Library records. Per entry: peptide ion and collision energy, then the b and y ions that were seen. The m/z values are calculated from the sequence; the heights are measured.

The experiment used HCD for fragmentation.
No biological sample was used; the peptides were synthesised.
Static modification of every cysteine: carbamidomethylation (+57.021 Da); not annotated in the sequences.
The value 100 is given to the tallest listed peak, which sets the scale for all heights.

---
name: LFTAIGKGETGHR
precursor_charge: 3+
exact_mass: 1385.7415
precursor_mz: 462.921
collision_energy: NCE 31
mz: [175.119, 261.160, 369.199, 392.707, 421.217, 470.247, 477.759, 513.278, 563.802, 637.336, 656.311, 784.406, 841.427, 954.512]
intensity: [56, 30, 14, 17, 40, 24, 63, 53, 100, 36, 80, 19, 87, 20]
ann: ["y1", "b2", "y3", "y7^2", "y8^2", "y4", "y9^2", "y10^2", "y11^2", "y12^2", "y6", "y7", "y8", "y9"]

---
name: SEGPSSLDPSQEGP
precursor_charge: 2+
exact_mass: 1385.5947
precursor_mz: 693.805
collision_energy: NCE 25
mz: [116.071, 173.092, 217.082, 302.135, 430.193, 614.278, 658.304, 729.305, 773.331, 842.389, 957.416, 1085.475, 1214.517, 1271.539]
intensity: [68, 78, 8, 12, 9, 100, 22, 32, 69, 7, 11, 22, 38, 27]
ann: ["y1", "y2", "b2", "y3", "y4", "y6", "b7", "y7", "b8", "y8", "b10", "b11", "b12", "b13"]

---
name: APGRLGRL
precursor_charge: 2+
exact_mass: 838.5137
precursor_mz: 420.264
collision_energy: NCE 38
mz: [132.102, 169.097, 307.708, 336.219, 345.224, 354.717, 382.220, 384.746, 458.309, 495.304, 552.325, 671.431]
intensity: [27, 35, 4, 8, 90, 100, 25, 44, 79, 7, 25, 8]
ann: ["y1", "b2", "y5^2", "y6^2", "y3", "b7^2", "b4", "y7^2", "y4", "b5", "b6", "y6"]

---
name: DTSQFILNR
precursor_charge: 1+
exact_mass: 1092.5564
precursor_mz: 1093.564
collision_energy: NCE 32
mz: [175.119, 217.082, 289.162, 304.114, 402.246, 432.173, 515.330, 579.241, 662.398, 692.325, 790.457, 805.409, 877.489, 978.537]
intensity: [40, 13, 8, 2, 9, 30, 7, 56, 8, 18, 4, 4, 7, 100]
ann: ["y1", "b2", "y2", "b3", "y3", "b4", "y4", "b5", "y5", "b6", "y6", "b7", "y7", "y8"]

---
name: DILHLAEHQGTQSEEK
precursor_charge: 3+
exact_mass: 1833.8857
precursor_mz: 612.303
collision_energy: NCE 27
mz: [147.113, 229.118, 240.134, 276.155, 342.202, 405.198, 453.712, 465.246, 479.261, 492.230, 522.241, 529.275, 557.786, 586.763, 592.345, 608.309, 620.289, 622.281, 663.382, 672.339, 678.823, 715.855, 721.336, 747.353, 778.358, 780.376, 792.425, 803.895, 844.897, 906.416, 929.484, 1043.475, 1172.518, 1243.555, 1356.639]
intensity: [14, 42, 4, 26, 6, 2, 11, 23, 21, 10, 23, 35, 8, 6, 16, 5, 5, 31, 8, 9, 62, 5, 8, 100, 59, 22, 22, 71, 14, 19, 17, 4, 1, 5, 1]
ann: ["y1", "b2", "b4^2", "y2", "b3", "y3", "y8^2", "b8^2", "b4", "y4", "y9^2", "b9^2", "b10^2", "y10^2", "b5", "b11^2", "y5", "y11^2", "b6", "b12^2", "y12^2", "b13^2", "y6", "y13^2", "y7", "b14^2", "b7", "y14^2", "b15^2", "y8", "b8", "y9", "y10", "y11", "y12"]

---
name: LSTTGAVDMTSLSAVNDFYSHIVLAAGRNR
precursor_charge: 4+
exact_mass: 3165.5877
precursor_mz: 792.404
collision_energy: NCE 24
mz: [175.119, 201.123, 302.171, 322.683, 379.225, 403.219, 428.759, 460.240, 501.944, 531.277, 540.286, 553.831, 578.301, 597.347, 611.324, 630.346, 635.003, 664.013, 678.878, 701.708, 730.719, 745.373, 752.413, 764.401, 808.081, 809.926, 846.424, 866.948, 876.413, 879.446, 903.126, 916.482, 922.133, 952.000, 955.815, 977.461, 989.498, 995.516, 1018.508, 1052.058, 1064.493, 1095.574, 1146.098, 1177.577, 1211.618, 1269.132, 1318.666]
intensity: [2, 27, 2, 1, 2, 7, 1, 5, 1, 10, 2, 2, 9, 8, 11, 11, 9, 18, 13, 10, 9, 13, 24, 22, 10, 26, 30, 100, 4, 28, 10, 68, 34, 51, 19, 4, 16, 88, 12, 21, 4, 24, 13, 1, 5, 8, 4]
ann: ["y1", "b2", "b3", "y6^2", "y7^2", "b4", "y8^2", "b5", "y13^3", "b6", "y14^3", "y10^2", "y15^3", "y11^2", "y16^3", "b7", "y17^3", "y18^3", "y12^2", "y19^3", "y20^3", "b8", "y13^2", "y21^3", "y22^3", "y14^2", "y23^3", "y15^2", "b9", "y24^3", "y25^3", "y16^2", "y26^3", "y17^2", "y27^3", "b10", "y28^3", "y18^2", "y29^3", "y19^2", "b11", "y20^2", "y21^2", "b12", "y22^2", "y23^2", "y24^2"]